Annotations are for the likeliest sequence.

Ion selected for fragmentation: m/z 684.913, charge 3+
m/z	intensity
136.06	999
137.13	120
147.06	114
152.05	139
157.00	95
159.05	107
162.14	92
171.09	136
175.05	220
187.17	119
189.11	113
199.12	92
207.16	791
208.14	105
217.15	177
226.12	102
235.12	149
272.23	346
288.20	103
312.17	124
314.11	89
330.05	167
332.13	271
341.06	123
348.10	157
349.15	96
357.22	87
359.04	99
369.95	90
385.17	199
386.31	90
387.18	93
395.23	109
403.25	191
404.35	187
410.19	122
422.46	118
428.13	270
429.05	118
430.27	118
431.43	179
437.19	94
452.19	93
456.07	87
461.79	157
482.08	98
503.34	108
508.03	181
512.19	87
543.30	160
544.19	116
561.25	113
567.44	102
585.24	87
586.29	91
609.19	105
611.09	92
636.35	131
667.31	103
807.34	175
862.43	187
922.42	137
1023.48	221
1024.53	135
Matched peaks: nothing assigned
Candidate sequences: not identified

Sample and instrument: Biological source: Mus musculus. Tandem mass spectra were obtained on Orbitrap Fusion Lumos. Low-resolution MS/MS; allow 0.5 m/z on fragment masses.